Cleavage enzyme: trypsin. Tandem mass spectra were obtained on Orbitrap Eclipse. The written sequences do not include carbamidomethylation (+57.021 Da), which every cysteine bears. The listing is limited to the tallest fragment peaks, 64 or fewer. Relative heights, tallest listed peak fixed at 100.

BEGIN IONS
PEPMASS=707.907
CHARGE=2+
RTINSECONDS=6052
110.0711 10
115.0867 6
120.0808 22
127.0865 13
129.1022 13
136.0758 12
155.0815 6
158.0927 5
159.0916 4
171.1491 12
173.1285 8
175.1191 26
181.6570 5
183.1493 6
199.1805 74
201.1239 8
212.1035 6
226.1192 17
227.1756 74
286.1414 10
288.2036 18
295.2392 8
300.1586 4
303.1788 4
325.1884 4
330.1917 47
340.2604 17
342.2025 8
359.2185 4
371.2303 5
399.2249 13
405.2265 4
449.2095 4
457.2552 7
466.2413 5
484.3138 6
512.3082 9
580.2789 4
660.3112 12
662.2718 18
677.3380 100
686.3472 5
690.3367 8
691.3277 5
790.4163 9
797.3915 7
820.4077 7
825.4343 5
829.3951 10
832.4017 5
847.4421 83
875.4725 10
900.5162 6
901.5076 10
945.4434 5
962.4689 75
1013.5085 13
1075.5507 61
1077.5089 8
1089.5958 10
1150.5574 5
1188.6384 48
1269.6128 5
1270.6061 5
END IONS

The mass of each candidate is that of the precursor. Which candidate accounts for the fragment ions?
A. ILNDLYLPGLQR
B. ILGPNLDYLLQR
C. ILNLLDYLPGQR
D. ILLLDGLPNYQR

Answer: D
Matched b and y fragment ions: 4 for A, 4 for B, 5 for C and 12 for D.

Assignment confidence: very strong, 99%
Annotation:
* 136.0758 = Imm-Y
* 158.0927 = y1-NH3
* 175.1191 = y1
* 199.1805 = a2
* 212.1035 = int PN
* 227.1756 = b2
* 286.1414 = int LDG
* 303.1788 = y2
* 325.1884 = int LPN
* 340.2604 = b3
* 342.2025 = int LLD
* 399.2249 = int LLDG
* 466.2413 = y3
* 580.2789 = y4
* 660.3112 = y5-NH3
* 677.3380 = y5
* 790.4163 = y6
* 847.4421 = y7
* 945.4434 = y8-NH3
* 962.4689 = y8
* 1075.5507 = y9
* 1188.6384 = y10